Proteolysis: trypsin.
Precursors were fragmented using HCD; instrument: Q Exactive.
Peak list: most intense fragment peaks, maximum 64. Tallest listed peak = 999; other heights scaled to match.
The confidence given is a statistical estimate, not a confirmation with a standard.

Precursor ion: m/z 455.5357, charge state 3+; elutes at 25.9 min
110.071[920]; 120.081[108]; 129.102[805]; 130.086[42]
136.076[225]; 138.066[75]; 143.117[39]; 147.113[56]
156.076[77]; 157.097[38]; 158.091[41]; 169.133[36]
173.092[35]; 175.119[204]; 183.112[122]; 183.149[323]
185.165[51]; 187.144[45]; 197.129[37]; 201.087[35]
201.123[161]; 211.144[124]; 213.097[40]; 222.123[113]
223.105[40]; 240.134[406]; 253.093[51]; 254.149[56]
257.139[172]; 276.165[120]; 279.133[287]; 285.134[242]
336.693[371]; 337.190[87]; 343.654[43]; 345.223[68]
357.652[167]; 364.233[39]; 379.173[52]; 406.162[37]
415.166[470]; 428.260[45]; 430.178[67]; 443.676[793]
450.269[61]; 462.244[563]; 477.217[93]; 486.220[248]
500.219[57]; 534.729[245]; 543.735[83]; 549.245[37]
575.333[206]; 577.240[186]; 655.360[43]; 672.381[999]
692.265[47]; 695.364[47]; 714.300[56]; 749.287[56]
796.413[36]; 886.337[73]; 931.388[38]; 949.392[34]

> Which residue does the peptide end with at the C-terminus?
Tyrosine [Y].

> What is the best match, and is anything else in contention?
1. HFYEHDGISPY, probability 99%

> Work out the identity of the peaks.
279.133 y2 | 285.134 b2 | 577.240 b4 | 714.300 b5 | 357.652 b5++ | 415.166 b6++ | 886.337 b7 | 443.676 b7++ | 500.219 b8++ | 543.735 b9++ | 406.162 b6-H2O++ | 534.729 b9-H2O++ | 257.139 a2 | 549.245 a4 | 110.071 imm(H) | 120.081 imm(F) | 136.076 imm(Y)

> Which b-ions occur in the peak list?
b2, b4, b5, b6, b7, b8 and b9.

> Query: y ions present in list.
y2.

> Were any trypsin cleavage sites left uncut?
None were missed.

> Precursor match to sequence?
By calculation the m/z is 455.5350, which means an error of +1.4 ppm.